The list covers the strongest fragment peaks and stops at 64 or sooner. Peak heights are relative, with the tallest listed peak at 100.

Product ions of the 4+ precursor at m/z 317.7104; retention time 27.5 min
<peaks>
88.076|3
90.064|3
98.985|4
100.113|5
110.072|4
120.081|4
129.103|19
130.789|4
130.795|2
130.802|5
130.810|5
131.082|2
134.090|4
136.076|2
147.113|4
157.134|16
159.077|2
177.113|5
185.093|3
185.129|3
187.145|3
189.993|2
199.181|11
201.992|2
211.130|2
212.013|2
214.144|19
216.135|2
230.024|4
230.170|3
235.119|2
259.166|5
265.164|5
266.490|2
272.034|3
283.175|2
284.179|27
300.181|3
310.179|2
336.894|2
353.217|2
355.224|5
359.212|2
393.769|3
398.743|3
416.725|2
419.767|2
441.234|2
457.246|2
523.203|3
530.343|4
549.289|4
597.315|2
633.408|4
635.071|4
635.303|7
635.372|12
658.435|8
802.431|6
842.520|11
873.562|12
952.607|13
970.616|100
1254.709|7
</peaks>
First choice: AIIPSKKLRNK (0.99)
Mods: none
Bond coverage: 8 of 10
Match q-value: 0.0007
Protein's organism: Homo sapiens
Annotated peaks:
129.103	y1-H2O
131.082	y2(2+)
147.113	y1
157.134	a2
185.129	b2
393.769	y6(2+)
530.343	y4
658.435	y5
873.562	y7
952.607	y8-H2O
970.616	y8

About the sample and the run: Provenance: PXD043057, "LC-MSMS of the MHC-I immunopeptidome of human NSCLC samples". Species sampled: Homo sapiens. Sample conditions: material: lung tumor tissue; clinical group: non-small cell lung carcinoma; extract: MHC class I immunoprecipitation (W6/32), eluted peptides. The peptides were analyzed without enzymatic digestion. Recorded on orbitrap.